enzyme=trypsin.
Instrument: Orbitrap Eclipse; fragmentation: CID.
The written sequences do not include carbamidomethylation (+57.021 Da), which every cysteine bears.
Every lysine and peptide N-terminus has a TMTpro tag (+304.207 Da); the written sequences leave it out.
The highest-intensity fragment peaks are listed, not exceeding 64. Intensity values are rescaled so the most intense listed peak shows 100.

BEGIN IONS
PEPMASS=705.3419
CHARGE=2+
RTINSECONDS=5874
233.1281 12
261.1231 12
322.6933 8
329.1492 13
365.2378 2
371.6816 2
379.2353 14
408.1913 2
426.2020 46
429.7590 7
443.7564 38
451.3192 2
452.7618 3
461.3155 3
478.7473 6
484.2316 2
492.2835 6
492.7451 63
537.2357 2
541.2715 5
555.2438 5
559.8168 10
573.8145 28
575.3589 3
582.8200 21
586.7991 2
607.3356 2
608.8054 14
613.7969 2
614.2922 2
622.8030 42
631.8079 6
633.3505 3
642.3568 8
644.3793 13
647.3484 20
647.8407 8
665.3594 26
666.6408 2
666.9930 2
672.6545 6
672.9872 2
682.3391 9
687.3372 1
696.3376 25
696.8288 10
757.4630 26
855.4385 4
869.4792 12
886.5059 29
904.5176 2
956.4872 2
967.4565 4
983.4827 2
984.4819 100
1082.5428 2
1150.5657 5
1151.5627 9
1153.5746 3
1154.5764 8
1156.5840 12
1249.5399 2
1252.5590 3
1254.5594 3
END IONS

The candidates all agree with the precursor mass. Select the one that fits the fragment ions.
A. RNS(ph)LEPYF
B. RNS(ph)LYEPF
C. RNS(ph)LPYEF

Choose A, RNS(ph)LEPYF. Matched b and y fragment ions: 10 for A, 5 for B and 5 for C.

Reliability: near certain, 99%
Ions assigned: 233.1281 = int(PY-CO), 261.1231 = int(PY), 329.1492 = y2, 379.2353 = b4-H3PO4^2+, 408.1913 = y3-H2O, 426.2020 = y3, 443.7564 = b5-H3PO4^2+, 461.3155 = b1, 484.2316 = b5-NH3^2+, 492.2835 = b6-H3PO4^2+, 492.7451 = b5^2+, 537.2357 = y4-H2O, 541.2715 = b6^2+, 555.2438 = y4, 573.8145 = b7-H3PO4^2+, 575.3589 = b2, 613.7969 = b7-H2O^2+, 614.2922 = b7-NH3^2+, 622.8030 = b7^2+, 644.3793 = b3-H3PO4, 696.3376 = precursor-H2O^2+, 696.8288 = precursor-NH3^2+, 757.4630 = b4-H3PO4, 855.4385 = b4, 886.5059 = b5-H3PO4, 956.4872 = a5, 967.4565 = b5-NH3, 984.4819 = b5